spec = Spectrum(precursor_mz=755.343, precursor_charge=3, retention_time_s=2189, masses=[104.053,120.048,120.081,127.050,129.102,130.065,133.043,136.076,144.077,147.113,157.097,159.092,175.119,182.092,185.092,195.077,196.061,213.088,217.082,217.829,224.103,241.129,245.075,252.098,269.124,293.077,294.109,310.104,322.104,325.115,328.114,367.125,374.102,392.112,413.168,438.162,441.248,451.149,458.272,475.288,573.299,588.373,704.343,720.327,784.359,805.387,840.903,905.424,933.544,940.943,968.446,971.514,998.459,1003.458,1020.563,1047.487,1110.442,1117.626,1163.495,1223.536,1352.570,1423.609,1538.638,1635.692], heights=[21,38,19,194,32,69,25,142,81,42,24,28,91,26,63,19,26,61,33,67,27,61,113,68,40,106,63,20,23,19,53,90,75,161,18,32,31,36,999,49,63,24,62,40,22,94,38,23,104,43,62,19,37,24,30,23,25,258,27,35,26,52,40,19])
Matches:
* [Carbamidomethyl]-NPDAEIRPWC[Carbamidomethyl]YTMDPSVR (45%)
Observed mass: 2263.007 Da
Explained peaks:
175.119: y1
458.272: y4
573.299: y5
704.343: y6
805.387: y7
968.446: y8
784.359: y12++
840.903: y13++
905.424: y14++
940.943: y15++
998.459: y16++
269.124: b2
441.248: y4-NH3
252.098: b2-NH3
367.125: b3-NH3
438.162: b4-NH3
144.077: a1
241.129: a2
157.097: internal PS-CO
185.092: internal PS
213.088: internal PD
413.168: internal PDAE
104.053: imm. M
133.043: imm. C(cam)
136.076: imm. Y
159.092: imm. W

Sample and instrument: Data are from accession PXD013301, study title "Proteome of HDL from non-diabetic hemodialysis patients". Sample species: Homo sapiens. The sample: material: HDL from plasma; clinical group: hemodialysis, non-diabetic. Cleavage enzyme: trypsin. Analysis was carried out on Q Exactive.